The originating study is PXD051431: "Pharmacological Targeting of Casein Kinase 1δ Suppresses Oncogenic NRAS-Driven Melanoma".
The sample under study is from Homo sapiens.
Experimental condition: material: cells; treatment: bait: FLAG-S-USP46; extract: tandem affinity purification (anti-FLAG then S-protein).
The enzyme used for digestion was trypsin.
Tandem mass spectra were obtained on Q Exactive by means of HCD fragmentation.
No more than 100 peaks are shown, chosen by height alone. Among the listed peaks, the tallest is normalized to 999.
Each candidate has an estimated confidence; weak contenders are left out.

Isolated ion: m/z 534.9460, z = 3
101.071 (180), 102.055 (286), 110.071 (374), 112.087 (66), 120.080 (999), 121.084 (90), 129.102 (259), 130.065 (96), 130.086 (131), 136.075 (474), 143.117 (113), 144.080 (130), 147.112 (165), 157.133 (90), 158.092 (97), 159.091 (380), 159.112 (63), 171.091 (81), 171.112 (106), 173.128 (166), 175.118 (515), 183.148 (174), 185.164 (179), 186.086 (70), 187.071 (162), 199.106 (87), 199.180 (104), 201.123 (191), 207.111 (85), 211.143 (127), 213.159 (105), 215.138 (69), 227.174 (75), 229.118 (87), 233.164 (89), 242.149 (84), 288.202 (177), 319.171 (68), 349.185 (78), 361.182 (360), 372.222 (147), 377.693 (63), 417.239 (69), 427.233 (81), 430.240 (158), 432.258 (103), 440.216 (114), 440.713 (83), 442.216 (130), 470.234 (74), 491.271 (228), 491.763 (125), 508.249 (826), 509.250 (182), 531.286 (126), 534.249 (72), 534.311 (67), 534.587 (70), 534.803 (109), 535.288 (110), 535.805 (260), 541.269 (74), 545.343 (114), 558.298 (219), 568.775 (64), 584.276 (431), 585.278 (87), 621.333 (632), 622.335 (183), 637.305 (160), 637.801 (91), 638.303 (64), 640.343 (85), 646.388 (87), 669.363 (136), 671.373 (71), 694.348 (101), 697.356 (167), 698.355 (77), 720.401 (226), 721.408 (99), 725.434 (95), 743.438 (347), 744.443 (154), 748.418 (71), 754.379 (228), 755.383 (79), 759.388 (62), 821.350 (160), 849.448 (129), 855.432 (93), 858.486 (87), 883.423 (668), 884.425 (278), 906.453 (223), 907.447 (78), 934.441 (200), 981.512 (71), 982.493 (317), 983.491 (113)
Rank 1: RPSENLGQ(deam)VLFGER
Chance of being right: 0.99
Formula: C69H111N21O23; Calculated mass: 1601.8162 Da; Precursor mass error: +0.0 ppm; Explained intensity: 53%; Bond coverage: 9 of 13; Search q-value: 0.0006; Species: Homo sapiens; Order not shown by the fragments: R1-E4, G12-E13
Assigned peaks: immonium F 120.08, y4 508.25, b8 883.42, y5 621.33, y1 175.12, b5 584.28, y3 361.18, b9 982.49, immonium E 102.06, b8 iso1 884.43, b7 754.38, y6 720.40, y8 906.45, y10-H2O^2 558.30, int. Q(deam)V-CO 201.12, y5 iso1 622.34, y4 iso1 509.25, int. VL-CO 185.16, b6 697.36, int. GQ(deam) 187.07, a6 669.36, b8^2 442.22, y7 849.45, b9 iso1 983.49, int. LG-CO 143.12, int. LG 171.11, int. VL 213.16, y6 iso1 721.41, y1-NH3 158.09, a8 855.43, immonium F iso1 121.08, int. Q(deam)V 229.12, b5 iso1 585.28, b7 iso1 755.38, b6^2 349.19, b6 iso1 698.36, b4 470.23, immonium R-NH3 112.09, b7^2 377.69